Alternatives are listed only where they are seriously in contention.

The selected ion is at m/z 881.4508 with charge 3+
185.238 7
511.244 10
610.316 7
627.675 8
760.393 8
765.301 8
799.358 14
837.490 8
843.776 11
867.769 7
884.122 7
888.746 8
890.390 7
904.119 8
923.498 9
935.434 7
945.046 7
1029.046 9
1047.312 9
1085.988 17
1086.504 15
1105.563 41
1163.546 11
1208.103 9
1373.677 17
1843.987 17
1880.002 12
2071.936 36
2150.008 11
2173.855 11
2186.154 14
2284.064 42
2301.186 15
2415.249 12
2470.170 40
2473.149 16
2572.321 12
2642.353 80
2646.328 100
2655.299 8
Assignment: LNNDENVDGLLVQLPLPEHIDER
Match probability: 90%
Close rivals: nothing close
Monoisotopic mass: 2641.3348 Da
Mass error: -1.6 ppm
Intensity explained: 30%
Cleavages seen: 6 of 22
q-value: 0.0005
Protein match: Bifunctional methylenetetrahydrofolate dehydrogenase/cyclohydrolase, mitochondrial (Mthfd2, P18155)
Taxon: Mus musculus
Observed mass: 2641.331 Da
Residues the ladder does not order: L1-N2, N6-V7, D8-L14, P15-R23
Annotation: 799.358 [b7]; 1029.046 [y18²⁺]; 1105.563 [y9]; 1208.103 [y21²⁺]; 1843.987 [y16]; 2186.154 [y19]; 2301.186 [y20]; 2415.249 [y21]; 2642.353 [p]

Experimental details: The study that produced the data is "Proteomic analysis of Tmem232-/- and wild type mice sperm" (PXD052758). The sample was obtained from Mus musculus. Conditions of this sample: material: sperm from caudal epididymis; time: 8 weeks old; multiplexed genotypes: Tmem232 knockout and wild type. The proteins were cleaved with trypsin. Recorded on timsTOF Pro. Processing: isotope clusters collapsed and converted to charge 1; other peaks left as measured.